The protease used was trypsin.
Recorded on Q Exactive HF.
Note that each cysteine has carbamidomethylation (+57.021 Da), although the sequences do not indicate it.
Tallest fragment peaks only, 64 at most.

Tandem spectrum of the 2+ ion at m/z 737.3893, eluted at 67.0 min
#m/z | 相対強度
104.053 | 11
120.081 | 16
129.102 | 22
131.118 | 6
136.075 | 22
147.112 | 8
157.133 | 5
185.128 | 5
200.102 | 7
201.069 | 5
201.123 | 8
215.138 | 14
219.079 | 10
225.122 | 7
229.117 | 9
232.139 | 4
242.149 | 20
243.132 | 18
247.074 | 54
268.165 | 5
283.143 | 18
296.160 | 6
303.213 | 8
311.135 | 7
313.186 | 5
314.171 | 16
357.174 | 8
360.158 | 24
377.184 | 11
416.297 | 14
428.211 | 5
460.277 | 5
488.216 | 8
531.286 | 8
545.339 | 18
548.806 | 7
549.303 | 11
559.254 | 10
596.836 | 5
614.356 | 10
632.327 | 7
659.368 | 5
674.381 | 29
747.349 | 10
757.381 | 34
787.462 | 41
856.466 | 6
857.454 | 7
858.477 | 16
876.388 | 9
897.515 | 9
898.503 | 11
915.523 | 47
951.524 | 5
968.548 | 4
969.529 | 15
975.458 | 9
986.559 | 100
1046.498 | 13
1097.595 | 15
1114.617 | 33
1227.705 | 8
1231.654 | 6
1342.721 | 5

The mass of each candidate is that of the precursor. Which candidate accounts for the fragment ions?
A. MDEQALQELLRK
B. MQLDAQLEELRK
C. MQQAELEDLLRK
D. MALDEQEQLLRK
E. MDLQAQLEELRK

E
b and y ions with a match: 7 for A, 11 for B, 4 for C, 4 for D and 16 for E.

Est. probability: 0.99
Fragment matches:
104.053: imm(M)
129.102: y1-18
147.112: y1
200.102: int. QA
201.123: int. DL-28
215.138: int. LE-28
219.079: a2
225.122: int. LE-18
229.117: int. DL
242.149: int. LQ
243.132: int. LE
247.074: b2
303.213: y2
313.186: int. LQA
357.174: int. DLQ
360.158: b3
416.297: y3
428.211: int. DLQA
488.216: b4
545.339: y4
548.806: y9-18(2+)
549.303: y9-17(2+)
559.254: b5
614.356: y10(2+)
674.381: y5
787.462: y6
897.515: y7-18
898.503: y7-17
915.523: y7
968.548: y8-18
969.529: y8-17
986.559: y8
1097.595: y9-17
1114.617: y9
1227.705: y10
1342.721: y11